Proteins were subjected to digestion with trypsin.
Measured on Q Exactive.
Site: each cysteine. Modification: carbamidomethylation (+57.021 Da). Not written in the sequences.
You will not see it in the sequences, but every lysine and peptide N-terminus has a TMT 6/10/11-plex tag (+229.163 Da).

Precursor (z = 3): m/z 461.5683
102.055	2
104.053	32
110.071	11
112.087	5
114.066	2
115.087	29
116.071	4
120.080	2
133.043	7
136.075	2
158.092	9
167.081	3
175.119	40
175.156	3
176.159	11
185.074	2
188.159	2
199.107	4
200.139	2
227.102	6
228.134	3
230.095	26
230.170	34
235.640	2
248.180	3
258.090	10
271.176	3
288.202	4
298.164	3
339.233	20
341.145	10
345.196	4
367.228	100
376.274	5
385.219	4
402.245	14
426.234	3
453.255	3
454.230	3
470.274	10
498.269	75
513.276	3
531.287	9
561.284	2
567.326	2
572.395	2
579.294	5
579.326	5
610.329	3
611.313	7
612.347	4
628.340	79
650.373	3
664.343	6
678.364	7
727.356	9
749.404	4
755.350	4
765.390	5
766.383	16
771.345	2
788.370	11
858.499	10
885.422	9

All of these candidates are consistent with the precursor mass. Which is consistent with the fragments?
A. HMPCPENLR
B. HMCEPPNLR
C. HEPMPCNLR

Answer: A

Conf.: 0.99
What each peak is: 102.055: imm(E); 104.053: imm(M); 110.071: imm(H); 112.087: imm(R-NH3); 133.043: imm(C(cam)); 158.092: y_1-NH3; 175.119: y_1; 199.107: int PE-CO; 200.139: int NL-CO; 227.102: int PE; 228.134: int NL; 230.095: int PC-CO; 230.170: cleaved tag; 258.090: int PC; 271.176: y_2-NH3; 288.202: y_2; 298.164: b_3(2+); 339.233: a_1; 341.145: int PEN; 367.228: b_1; 385.219: y_3-NH3; 402.245: y_3; 454.230: int PENL; 470.274: a_2; 498.269: b_2; 513.276: y_4-H2O; 531.287: y_4; 567.326: a_3; 610.329: y_5-H2O; 611.313: y_5-NH3; 628.340: y_5; 727.356: a_4; 755.350: b_4; 771.345: y_6-NH3; 788.370: y_6; 885.422: y_7